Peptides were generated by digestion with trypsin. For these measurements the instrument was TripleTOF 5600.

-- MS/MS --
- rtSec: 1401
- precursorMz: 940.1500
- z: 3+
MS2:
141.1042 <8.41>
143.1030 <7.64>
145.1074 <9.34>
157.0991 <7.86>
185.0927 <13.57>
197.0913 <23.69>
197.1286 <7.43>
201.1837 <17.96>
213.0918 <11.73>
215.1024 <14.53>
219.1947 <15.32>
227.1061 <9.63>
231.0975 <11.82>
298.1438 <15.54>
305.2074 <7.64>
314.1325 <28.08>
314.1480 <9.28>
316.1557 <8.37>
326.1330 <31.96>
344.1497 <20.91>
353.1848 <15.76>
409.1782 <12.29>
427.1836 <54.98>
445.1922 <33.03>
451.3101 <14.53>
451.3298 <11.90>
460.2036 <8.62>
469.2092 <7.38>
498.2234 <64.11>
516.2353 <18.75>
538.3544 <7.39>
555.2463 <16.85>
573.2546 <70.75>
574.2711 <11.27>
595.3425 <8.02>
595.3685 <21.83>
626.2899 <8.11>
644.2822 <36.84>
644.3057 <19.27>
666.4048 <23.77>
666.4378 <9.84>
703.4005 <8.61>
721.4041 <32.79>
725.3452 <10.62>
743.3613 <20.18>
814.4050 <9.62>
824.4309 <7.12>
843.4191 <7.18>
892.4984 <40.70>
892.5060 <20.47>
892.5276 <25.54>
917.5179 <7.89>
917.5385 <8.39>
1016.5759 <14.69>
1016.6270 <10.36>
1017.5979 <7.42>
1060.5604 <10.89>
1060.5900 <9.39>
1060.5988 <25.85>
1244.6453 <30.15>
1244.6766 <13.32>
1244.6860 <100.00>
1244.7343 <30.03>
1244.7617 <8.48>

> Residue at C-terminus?
Lysine (K)

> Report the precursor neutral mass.
From (m/z − 1.00728) × 3 we get 2817.428 Da.

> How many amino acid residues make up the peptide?
The peptide is 27 residues long.

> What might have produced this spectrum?
(+42.01)-ATETAGAVVESSSAATVPSPAPEAGSK(+304.21)
P(correct): 99%

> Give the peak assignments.
573.2546 -> b6 | 498.2234 -> b5-18 | 427.1836 -> b4-18 | 644.2822 -> b7 | 445.1922 -> b4 | 326.1330 -> b3-18 | 666.4048 -> y4 | 197.0913 -> b2-18 | 595.3685 -> y3 | 344.1497 -> b3 | 892.5060 -> y6 | 743.3613 -> b8 | 516.2353 -> b5 | 555.2463 -> b6-18 | 215.1024 -> b2 | 451.3101 -> y1 | 185.0927 -> int(PS) | 1244.6766 -> y10 | 231.0975 -> int(TE) | 725.3452 -> b8-18 | 1060.5900 -> y8 | 316.1557 -> a3 | 626.2899 -> b7-18 | 197.1286 -> int(VP) | 538.3544 -> y2 | 824.4309 -> b9-18